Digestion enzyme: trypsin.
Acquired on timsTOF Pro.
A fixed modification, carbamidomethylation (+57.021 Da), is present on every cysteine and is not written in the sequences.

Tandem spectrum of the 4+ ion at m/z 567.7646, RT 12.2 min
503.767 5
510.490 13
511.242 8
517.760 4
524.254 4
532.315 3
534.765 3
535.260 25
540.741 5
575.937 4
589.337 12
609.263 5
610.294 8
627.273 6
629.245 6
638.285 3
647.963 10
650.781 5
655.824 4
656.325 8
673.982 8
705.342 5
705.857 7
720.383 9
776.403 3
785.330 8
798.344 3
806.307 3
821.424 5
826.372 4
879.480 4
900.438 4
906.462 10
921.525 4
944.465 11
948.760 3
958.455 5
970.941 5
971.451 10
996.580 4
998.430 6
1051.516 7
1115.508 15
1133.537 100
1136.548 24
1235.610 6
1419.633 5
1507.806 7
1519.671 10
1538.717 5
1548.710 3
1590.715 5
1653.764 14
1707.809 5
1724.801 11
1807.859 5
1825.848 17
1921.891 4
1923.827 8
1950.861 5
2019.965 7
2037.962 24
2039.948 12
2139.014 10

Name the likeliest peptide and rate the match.
1. ETPDTADEVGHGTHTMGTAVGGK, confident

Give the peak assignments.
532.315: y6 | 589.337: y7 | 629.245: int PDTADE | 655.824: y14(2+) | 705.342: y15(2+) | 720.383: y8 | 821.424: y9 | 970.941: y20(2+) | 971.451: y20(2+) 13C | 1235.610: y13-H2O | 1538.717: y16 | 1653.764: y17 | 1707.809: y18-NH3 | 1724.801: y18 | 1807.859: y19-H2O | 1825.848: y19 | 1923.827: y20-NH3 | 2019.965: y21-H2O | 2037.962: y21 | 2139.014: y22